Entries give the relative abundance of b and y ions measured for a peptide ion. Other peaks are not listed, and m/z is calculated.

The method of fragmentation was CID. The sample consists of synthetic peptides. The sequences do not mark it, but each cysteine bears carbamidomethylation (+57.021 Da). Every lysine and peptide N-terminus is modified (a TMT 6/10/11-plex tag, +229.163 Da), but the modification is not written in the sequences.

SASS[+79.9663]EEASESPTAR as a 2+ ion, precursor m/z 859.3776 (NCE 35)
246.1561	2	y2
317.2022	8	b1
347.2037	2	y3
374.1852	1	y7++
388.2393	14	b2
409.7038	4	y8++
444.2565	22	y4
474.2251	4	y9++
475.2714	10	b3
531.2885	100	y5
538.7463	3	y10++
622.2455	3	y11++
642.2697	5	b4
660.3311	16	y6
665.7615	3	y12++
701.2801	7	y13++
747.3632	35	y7
771.3123	14	b5
818.4003	62	y8
900.3549	16	b6
947.4429	31	y9
971.3920	21	b7
1058.4241	9	b8
1076.4855	44	y10
1187.4667	23	b9
1243.4838	7	y11
1274.4987	7	b10
1330.5159	3	y12
1371.5514	2	b11
1401.5530	5	y13
1472.5991	1	b12
1543.6362	5	b13

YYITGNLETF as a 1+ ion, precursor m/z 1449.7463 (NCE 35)
556.2969	28	b2
669.3809	39	b3
770.4286	29	b4
781.3727	1	y7
827.4501	15	b5
894.4567	1	y8
941.4930	65	b6
1054.5770	71	b7
1057.5200	4	y9
1183.6196	100	b8
1284.6674	63	b9

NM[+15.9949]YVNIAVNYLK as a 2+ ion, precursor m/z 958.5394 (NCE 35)
344.2131	12	b1
376.2757	69	y1
468.7894	1	y6++
489.3598	30	y2
491.2485	8	b2
582.3529	2	y8++
652.4232	20	y3
654.3119	11	b3
713.4188	3	y10++
753.3802	23	b4
766.4661	51	y4
786.9365	6	y11++
865.5345	28	y5
867.4232	22	b5
936.5716	100	y6
980.5073	23	b6
1049.6556	13	y7
1051.5444	18	b7
1150.6128	26	b8
1163.6986	40	y8
1262.7670	17	y9
1264.6558	14	b9
1425.8303	13	y10
1427.7190	14	b10
1540.8031	23	b11
1572.8657	4	y11

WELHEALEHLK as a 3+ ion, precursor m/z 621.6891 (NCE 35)
313.7130	24	y3++
376.2757	64	y1
378.2343	4	y4++
398.2212	12	b4++
416.2495	3	b1
434.7763	7	y5++
462.7425	47	b5++
470.2949	20	y6++
489.3598	64	y2
498.2610	100	b6++
534.8162	6	y7++
545.2921	12	b2
554.8030	23	b7++
603.3456	10	y8++
626.4187	16	y3
658.3762	10	b3
659.8876	10	y9++
687.8538	40	b9++
724.4089	4	y10++
744.3959	35	b10++
755.4613	24	y4
795.4351	9	b4
868.5453	8	y5
924.4777	13	b5
939.5825	5	y6
995.5148	7	b6
1068.6251	2	y7
1108.5989	6	b7
1237.6415	17	b8

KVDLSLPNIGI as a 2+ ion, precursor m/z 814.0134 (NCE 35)
501.3234	12	b5++
513.3031	26	y5
557.8654	35	b6++
587.4281	3	b1
606.3918	7	b7++
626.3872	3	y6
663.4133	64	b8++
686.4965	2	b2
719.9553	100	b9++
748.4661	27	b10++
801.5234	14	b3
826.5033	3	y8
914.6075	6	b4
1001.6395	14	b5
1114.7236	66	b6
1325.8193	2	b8

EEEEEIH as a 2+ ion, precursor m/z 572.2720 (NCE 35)
269.1608	17	y2
359.2128	2	b1
398.2034	3	y3
488.2554	5	b2
527.2460	5	y4
617.2980	10	b3
656.2886	2	y5
746.3406	13	b4
875.3832	82	b5
988.4672	100	b6

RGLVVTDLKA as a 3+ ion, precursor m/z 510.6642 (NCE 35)
193.6393	1	b1++
222.1500	2	b2++
278.6920	3	b3++
328.2263	16	b4++
377.7605	21	b5++
386.2713	6	b1
388.7394	1	y5++
428.2843	12	b6++
438.2736	7	y6++
443.2928	3	b2
447.3128	44	y2
485.7978	100	b7++
487.8078	8	y7++
542.3398	24	b8++
556.3768	2	b3
560.3969	62	y3
655.4453	11	b4
675.4238	20	y4
720.9688	2	b9++
754.5137	10	b5
776.4716	21	y5
855.5613	1	b6
875.5400	3	y6
970.5883	7	b7

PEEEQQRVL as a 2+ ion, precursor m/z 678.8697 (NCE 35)
231.1703	3	y2
386.7192	2	y6++
387.2714	4	y3
451.2405	2	y7++
456.2656	44	b2
515.3300	8	y4
563.7881	80	b7++
585.3082	49	b3
613.3223	100	b8++
643.3886	45	y5
714.3508	51	b4
772.4312	33	y6
842.4093	30	b5
901.4738	30	y7
970.4679	14	b6
1030.5164	5	y8